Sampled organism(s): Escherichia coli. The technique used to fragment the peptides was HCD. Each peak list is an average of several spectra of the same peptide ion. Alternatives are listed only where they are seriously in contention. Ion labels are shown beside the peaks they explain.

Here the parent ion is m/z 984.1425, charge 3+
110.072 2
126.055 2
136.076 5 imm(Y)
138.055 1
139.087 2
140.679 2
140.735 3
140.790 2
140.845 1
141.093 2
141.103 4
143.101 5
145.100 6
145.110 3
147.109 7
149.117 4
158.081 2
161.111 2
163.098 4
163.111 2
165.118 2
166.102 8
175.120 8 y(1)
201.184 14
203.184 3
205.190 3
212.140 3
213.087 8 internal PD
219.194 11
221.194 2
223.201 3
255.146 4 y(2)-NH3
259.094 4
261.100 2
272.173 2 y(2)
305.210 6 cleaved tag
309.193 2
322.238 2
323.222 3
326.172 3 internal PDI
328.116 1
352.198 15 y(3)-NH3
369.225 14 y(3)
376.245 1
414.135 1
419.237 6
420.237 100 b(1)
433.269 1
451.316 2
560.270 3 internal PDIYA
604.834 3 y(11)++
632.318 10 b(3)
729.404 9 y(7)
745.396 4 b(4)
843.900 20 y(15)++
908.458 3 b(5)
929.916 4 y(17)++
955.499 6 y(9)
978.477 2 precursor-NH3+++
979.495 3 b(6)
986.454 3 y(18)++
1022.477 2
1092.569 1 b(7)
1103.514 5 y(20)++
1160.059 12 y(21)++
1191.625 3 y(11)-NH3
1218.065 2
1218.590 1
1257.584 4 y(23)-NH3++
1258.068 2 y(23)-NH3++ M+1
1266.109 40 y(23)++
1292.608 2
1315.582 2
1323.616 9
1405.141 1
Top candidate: (itraq8)-DPDIYAIGDC(cam)ASC(cam)PRPEGGFVPPR
Reliability: confident
Mods: an iTRAQ 8-plex tag on the N-terminus, carbamidomethylation on C10 and carbamidomethylation on C13
Elemental formula: C121[13C]7H196N35[15N]O40S2
Calculated mass: 2949.4056 Da
Bonds covered: 13 of 23
Order taken from the database: P2-D3, G8-D9, C10-C13, P14-R15, P16-E17, G18-V21